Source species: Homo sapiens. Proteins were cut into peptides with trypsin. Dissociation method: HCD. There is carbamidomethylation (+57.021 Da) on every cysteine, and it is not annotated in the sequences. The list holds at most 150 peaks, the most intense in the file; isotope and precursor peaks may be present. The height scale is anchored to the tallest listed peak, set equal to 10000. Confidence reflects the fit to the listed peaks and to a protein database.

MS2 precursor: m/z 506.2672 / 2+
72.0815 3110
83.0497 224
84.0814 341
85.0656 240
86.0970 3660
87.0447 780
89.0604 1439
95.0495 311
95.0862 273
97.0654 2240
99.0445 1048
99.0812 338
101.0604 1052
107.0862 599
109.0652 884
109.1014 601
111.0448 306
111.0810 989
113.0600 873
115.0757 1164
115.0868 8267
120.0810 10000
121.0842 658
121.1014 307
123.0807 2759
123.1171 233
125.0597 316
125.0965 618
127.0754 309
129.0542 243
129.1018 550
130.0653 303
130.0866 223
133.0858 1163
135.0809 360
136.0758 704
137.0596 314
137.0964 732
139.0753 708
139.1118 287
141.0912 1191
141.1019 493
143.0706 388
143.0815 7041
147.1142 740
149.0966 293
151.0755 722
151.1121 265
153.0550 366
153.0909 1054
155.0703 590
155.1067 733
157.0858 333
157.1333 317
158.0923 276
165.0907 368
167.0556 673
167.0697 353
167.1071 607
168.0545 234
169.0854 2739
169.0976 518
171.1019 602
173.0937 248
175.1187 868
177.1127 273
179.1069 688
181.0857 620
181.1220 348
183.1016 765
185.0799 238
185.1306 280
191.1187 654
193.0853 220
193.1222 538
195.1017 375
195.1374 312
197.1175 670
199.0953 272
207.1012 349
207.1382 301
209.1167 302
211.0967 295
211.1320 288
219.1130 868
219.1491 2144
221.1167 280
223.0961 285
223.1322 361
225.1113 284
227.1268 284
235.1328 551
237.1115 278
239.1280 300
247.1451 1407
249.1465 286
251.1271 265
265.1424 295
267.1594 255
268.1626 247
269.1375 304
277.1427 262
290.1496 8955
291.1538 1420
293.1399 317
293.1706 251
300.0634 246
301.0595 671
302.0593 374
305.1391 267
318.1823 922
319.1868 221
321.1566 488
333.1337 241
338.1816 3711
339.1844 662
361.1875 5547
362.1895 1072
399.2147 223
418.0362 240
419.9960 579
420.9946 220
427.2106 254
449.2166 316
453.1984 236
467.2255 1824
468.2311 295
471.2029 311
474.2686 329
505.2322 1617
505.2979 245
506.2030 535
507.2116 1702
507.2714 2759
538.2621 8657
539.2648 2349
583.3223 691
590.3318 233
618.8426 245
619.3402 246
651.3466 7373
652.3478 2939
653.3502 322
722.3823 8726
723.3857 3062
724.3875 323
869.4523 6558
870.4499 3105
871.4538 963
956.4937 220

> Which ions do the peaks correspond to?
120.0810 is Imm-F | 290.1496 is b2 | 722.3823 is y6 | 538.2621 is y4 | 115.0868 is a1 | 651.3466 is y5 | 143.0815 is b1 | 869.4523 is y7 | 361.1875 is b3 | 338.1816 is y2 | 86.0970 is Imm-L/I | 72.0815 is Imm-V | 870.4499 is y7 M+1 | 723.3857 is y6 M+1 | 652.3478 is y5 M+1 | 539.2648 is y4 M+1 | 467.2255 is y3 | 291.1538 is b2 M+1 | 362.1895 is b3 M+1 | 871.4538 is y7 M+2 | 175.1187 is y1 | 219.1130 is FA internal | 136.0758 is Imm-Y | 339.1844 is y2 M+1 | 121.0842 is Imm-F M+1 | 191.1187 is FA-CO internal | 321.1566 is y2-NH3 | 474.2686 is b4 | 724.3875 is y6 M+2 | 653.3502 is y5 M+2 | 449.2166 is y3-H2O | 468.2311 is y3 M+1 | 158.0923 is y1-NH3

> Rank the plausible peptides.
[Carbamyl]-VFALAEYR
Est. probability: 0.99